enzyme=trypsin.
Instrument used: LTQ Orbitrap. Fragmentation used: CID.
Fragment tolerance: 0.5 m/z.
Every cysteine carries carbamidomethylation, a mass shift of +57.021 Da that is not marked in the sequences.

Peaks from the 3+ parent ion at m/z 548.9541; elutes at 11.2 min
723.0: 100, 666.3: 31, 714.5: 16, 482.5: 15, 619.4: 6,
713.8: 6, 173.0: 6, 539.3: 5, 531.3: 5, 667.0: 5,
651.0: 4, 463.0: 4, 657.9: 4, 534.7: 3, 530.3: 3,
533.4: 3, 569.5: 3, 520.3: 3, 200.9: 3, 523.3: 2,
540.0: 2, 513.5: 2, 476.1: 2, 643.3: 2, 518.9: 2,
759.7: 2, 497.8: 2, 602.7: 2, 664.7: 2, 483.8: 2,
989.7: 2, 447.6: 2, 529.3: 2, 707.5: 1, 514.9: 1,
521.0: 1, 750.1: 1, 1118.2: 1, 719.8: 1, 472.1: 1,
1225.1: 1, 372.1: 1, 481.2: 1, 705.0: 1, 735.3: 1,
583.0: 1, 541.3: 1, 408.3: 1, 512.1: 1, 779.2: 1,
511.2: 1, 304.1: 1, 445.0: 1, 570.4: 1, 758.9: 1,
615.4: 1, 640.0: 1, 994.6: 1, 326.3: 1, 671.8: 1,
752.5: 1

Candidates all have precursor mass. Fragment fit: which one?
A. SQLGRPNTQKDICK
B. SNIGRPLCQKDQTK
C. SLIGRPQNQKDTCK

C fits best. Ion types: b and y; matched: 3 for A, 7 for B and 16 for C.

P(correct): 99%
Identified fragments: 651.0: y(5) | 666.3: y(11)++ | 723.0: y(12)++ | 482.5: y(12)+++ | 200.9: b(2) | 619.4: b(11)++ | 713.8: y(12)-H2O++ | 714.5: y(12)-NH3++ | 173.0: a(2)